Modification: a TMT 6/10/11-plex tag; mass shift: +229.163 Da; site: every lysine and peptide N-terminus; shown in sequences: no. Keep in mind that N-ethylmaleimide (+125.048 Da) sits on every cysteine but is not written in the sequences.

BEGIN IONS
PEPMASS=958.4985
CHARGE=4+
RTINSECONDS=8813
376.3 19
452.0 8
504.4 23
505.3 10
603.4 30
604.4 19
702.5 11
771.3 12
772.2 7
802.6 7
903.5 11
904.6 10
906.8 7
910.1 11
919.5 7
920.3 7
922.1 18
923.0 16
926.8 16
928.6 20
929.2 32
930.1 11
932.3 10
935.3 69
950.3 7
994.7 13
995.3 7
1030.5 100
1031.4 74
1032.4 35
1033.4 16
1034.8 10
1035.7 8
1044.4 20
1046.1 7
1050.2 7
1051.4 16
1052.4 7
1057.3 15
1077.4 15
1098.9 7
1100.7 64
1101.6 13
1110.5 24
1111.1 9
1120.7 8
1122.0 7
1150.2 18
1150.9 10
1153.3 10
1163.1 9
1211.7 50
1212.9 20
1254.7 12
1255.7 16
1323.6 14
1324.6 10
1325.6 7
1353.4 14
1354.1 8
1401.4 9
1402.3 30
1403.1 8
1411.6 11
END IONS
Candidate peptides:
1) SPPMEMQPPVSPQQSECNPVGALQELVVQK | 90%
Modified residues: only the fixed ones
Molecular formula: C161[13C]8H274N40[15N]2O52S3
Calculated mass: 3829.9458 Da
Order taken from the database: S1-E5, P8-V10, S11-P12, S15-L26
Fragment matches: {"y_1": 376.3, "y_2": 504.4, "y_3": 603.4, "y_4": 702.5, "y_16^2": 1034.8, "y_17^2": 1098.9, "y_18^2": 1163.1, "y_20^2": 1254.7, "y_23^2": 1401.4, "b_5": 771.3, "b_6^2": 452.0, "b_7": 1030.5, "b_8-NH3": 1110.5, "y_14^2 or y_6-H2O": 926.8, "b_10 or b_22^2": 1323.6, "y_2+i": 505.3, "b_5+i": 772.2, "b_7+i": 1031.4}

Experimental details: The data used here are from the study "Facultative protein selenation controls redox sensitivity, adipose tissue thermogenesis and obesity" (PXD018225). Biological source: Mus musculus. The study developed a mass spectrometric method to detect selenium incorporated into proteins in place of sulfur, focusing on thermogenic adipose tissue in mice. It examined facultative selenocysteine incorporation at cysteine sites such as UCP1 C253 and the effect of dietary selenium supplementation. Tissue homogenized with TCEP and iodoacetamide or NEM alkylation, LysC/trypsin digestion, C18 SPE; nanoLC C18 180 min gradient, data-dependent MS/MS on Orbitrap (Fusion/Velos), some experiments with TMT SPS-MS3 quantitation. Enzyme used for proteolysis: trypsin. Instrument and fragmentation method: LTQ Orbitrap Velos, CID. Low-resolution MS/MS; allow 0.5 m/z on fragment masses.